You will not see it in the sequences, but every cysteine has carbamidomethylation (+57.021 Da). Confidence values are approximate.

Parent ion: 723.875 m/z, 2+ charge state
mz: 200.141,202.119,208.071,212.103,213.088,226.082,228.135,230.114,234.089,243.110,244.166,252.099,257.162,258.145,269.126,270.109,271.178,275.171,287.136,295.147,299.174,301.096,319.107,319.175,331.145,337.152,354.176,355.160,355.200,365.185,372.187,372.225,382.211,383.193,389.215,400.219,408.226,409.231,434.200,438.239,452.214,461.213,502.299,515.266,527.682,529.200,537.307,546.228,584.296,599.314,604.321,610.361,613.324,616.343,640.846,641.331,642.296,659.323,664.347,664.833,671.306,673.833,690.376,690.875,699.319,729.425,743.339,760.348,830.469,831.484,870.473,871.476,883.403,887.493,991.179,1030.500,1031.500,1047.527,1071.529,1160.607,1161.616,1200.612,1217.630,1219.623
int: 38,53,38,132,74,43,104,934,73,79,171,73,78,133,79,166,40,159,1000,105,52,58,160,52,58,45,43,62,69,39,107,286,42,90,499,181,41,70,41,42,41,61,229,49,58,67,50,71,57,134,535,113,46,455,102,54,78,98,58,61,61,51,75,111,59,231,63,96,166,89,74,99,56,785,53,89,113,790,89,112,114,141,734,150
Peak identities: 200.141 int LN-CO, 202.119 a2, 212.103 b2-H2O, 213.088 b2-NH3, 228.135 int LN, 230.114 b2, 243.110 int NQ, 257.162 y2-H2O, 258.145 y2-NH3, 269.126 b3-H2O, 270.109 b3-NH3, 275.171 y2, 287.136 b3, 299.174 int QGL, 301.096 int CGT-H2O, 319.107 int CGT, 331.145 int GLC, 372.187 y3-NH3, 372.225 a4, 382.211 b4-H2O, 383.193 b4-NH3, 389.215 y3, 400.219 b4, 502.299 y4, 515.266 y9-H2O²⁺, 599.314 y5-NH3, 616.343 y5, 664.347 y12-H2O²⁺, 664.833 y12-NH3²⁺, 729.425 y6, 830.469 y7, 870.473 y8-NH3, 887.493 y8, 1030.500 y9-NH3, 1031.500 y9-NH3 iso1, 1047.527 y9, 1160.607 y10, 1161.616 y10 iso1, 1200.612 y11-NH3, 1217.630 y11
Call: TQGLCGTLNLNQK
Reliability: confident
Elemental formula: C59H103N19O21S; Bond coverage: 10 of 12; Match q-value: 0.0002; Protein match: Hemocytin (LOC113515727, A0ABM3N1K1); Residues: 889-901; Protein's organism: Galleria mellonella; Neutral mass: 1445.735 Da; Order not fixed by the main ion series: T1-Q2, Q12-K13

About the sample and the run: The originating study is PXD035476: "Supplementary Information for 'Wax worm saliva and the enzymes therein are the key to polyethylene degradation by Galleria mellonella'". The sample was obtained from Galleria mellonella. Cleaved with trypsin. Instrument for these spectra: Q Exactive HF.